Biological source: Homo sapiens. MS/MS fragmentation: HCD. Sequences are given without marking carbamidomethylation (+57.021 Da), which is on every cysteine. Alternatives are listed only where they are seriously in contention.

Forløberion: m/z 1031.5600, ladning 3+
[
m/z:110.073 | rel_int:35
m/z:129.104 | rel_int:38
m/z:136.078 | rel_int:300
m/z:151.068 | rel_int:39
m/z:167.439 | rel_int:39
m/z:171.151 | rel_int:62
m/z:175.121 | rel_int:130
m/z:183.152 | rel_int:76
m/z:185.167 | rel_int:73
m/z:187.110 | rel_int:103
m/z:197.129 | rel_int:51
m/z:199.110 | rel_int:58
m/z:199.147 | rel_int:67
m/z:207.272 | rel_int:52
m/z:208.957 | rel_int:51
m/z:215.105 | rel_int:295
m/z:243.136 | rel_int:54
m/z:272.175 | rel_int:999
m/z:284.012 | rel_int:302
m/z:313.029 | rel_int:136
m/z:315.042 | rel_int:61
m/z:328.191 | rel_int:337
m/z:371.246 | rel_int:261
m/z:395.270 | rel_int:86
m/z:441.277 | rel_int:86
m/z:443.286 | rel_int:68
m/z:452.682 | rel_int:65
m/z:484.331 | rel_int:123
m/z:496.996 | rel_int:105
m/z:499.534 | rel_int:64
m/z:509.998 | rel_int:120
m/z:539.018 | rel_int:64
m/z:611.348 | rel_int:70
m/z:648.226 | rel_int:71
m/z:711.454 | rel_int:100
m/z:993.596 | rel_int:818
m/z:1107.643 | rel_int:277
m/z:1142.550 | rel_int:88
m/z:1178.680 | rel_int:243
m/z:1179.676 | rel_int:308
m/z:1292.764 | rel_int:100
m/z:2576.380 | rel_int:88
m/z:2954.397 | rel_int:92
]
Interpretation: VILTSGCSQAIDLCLAVLANPGQNILVPR
Match confidence: probable
Mods: only the fixed ones; Formula: C134H230N38O41S2; Calculated mass: 3091.6522 Da; Mass error: +1.9 ppm; Backbone bonds with an ion: 8 of 28; Protein match: Tyrosine aminotransferase (TAT, P17735); Precursor neutral mass: 3091.658 Da; Order not shown by the fragments: V1-L18, P21-Q23, N24-I25
Identified fragments: y(1) = 175.121 | a(2) = 185.167 | int. VP = 197.129 | y(2) = 272.175 | y(3) = 371.246 | y(4) = 484.331 | y(6) = 711.454 | y(9) = 993.596 | y(10) = 1107.643 | y(11) = 1178.680 | y(11) 13C = 1179.676